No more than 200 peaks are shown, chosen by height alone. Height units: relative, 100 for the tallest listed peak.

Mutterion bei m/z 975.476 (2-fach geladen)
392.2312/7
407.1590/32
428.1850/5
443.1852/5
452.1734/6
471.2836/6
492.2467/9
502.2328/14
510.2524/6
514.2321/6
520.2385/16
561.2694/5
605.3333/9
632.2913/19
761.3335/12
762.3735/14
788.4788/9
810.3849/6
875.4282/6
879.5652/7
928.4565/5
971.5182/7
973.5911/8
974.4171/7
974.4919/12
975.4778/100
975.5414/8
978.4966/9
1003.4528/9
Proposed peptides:
  ADGYILEGKELEFYM[Oxidation]R (0.90)
Modifications: oxidation on M15
Chemical formula: C88H132N20O28S
Theoretical neutral mass: 1948.9241 Da
Bond coverage: 6 of 15
Species: Hordeum vulgare
Order taken from the database: A1-Y4, L6-E7, G8-K9, E10-L11, F13-R16
Fragment assignments: b(4) at 407.16 | a(5) at 492.25 | b(5)-H2O at 502.23 | b(5) at 520.24 | y(4) at 632.29 | y(5) at 761.33 | b(7) at 762.37 | p^2+ at 975.48 | y(7) at 1003.45

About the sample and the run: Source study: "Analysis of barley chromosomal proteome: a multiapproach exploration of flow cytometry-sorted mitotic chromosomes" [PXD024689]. Source species: Hordeum vulgare. Conditions of this sample: strain: Morex. Protein cleavage by trypsin. The instrument was maXis.